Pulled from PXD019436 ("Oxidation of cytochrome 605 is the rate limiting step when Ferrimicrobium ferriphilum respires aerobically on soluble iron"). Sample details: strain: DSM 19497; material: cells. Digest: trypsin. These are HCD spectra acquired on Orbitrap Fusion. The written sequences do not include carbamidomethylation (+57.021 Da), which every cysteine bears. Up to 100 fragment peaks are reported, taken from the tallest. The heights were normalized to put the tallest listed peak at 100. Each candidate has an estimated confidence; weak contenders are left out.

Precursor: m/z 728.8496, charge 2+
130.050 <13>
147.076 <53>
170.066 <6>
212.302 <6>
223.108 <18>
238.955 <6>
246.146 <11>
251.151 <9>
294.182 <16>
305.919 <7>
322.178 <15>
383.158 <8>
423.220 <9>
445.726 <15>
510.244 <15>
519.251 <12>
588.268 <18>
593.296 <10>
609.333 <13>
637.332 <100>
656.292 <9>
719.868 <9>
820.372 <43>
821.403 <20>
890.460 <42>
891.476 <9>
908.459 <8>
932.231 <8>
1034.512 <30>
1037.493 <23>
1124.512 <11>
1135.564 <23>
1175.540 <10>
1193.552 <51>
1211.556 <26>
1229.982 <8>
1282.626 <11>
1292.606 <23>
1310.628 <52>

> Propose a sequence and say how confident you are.
HITDGLPSSESSVQ (0.99)

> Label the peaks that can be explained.
m/z 130.05: y1-NH3
m/z 147.08: y1
m/z 246.15: y2
m/z 251.15: b2
m/z 445.73: b9-H2O 2+
m/z 510.24: b10-H2O 2+
m/z 519.25: b10 2+
m/z 609.33: a6
m/z 637.33: b6
m/z 820.37: y8
m/z 908.46: b9
m/z 1037.49: b10
m/z 1193.55: b12-H2O
m/z 1211.56: b12
m/z 1282.63: a13
m/z 1292.61: b13-H2O
m/z 1310.63: b13

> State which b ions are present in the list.
b2, b6, b9, b10, b12 and b13.

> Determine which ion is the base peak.
The peak at m/z 637.332 is assigned to b6, which represents the first 6 residues (HITDGL), charge 1+.

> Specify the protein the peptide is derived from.
Uncharacterized protein (FEAC_19770, A0A0D8FVH6), residues 92 to 105.